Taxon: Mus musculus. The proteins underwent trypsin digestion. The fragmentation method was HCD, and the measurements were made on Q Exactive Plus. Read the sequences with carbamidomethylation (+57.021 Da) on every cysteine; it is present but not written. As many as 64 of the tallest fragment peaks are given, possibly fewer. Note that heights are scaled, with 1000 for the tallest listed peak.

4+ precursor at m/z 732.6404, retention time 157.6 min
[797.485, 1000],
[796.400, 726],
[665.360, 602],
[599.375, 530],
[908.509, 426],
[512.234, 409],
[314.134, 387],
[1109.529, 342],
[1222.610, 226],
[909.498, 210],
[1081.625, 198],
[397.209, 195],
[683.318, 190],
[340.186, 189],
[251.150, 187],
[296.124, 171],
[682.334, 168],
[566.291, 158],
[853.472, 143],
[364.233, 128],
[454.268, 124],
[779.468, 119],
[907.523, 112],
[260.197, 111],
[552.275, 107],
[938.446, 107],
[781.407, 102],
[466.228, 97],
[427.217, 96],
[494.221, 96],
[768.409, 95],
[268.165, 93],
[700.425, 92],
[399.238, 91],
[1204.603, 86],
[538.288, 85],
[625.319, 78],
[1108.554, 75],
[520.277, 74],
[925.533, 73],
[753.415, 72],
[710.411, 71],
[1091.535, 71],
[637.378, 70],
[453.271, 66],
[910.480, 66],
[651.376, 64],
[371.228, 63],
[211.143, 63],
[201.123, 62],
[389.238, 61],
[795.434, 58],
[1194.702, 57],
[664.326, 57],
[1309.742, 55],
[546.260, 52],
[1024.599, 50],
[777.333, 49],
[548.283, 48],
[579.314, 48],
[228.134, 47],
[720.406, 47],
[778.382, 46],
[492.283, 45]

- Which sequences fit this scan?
  IHISDVMPTDLPGLEDLGVQPTPLELK (confidence 99%)

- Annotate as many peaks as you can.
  [(796.400, "b7"), (665.360, "b6"), (599.375, "y5"), (908.509, "y8-NH3"), (512.234, "int PGLED"), (314.134, "int PTD"), (1109.529, "b10"), (1222.610, "b11"), (1081.625, "y10"), (397.209, "int PGLE"), (340.186, "int PLE"), (251.150, "b2"), (296.124, "int PTD-H2O"), (566.291, "b5"), (853.472, "y16^2"), (364.233, "b3"), (454.268, "y8-H2O^2"), (779.468, "y7-H2O"), (907.523, "y8-H2O"), (260.197, "y2"), (427.217, "int PTDL"), (768.409, "a7"), (268.165, "int LPG"), (700.425, "y6"), (399.238, "y7^2"), (1204.603, "b11-H2O"), (538.288, "int PTPLE"), (625.319, "int PGLEDL"), (925.533, "y8"), (453.271, "int PLEL"), (371.228, "y3-H2O"), (211.143, "int LP"), (201.123, "int IS"), (389.238, "y3"), (1194.702, "y11"), (1309.742, "y12"), (546.260, "b10-H2O^2"), (1024.599, "y9"), (548.283, "b5-H2O"), (228.134, "int VQ"), (778.382, "b7-H2O")]

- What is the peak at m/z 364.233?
  At m/z 364.233: b3, corresponding to the first 3 residues (IHI), charge 1+.

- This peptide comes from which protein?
  NADH dehydrogenase [ubiquinone] 1 alpha subcomplex subunit 9, mitochondrial (Ndufa9, Q9DC69), residues 322 to 348.

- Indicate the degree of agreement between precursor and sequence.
  The computed m/z is 732.6413; the error is therefore -1.3 ppm.

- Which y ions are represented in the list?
  y2, y3, y5, y6, y7, y8, y9, y10, y11, y12 and y16.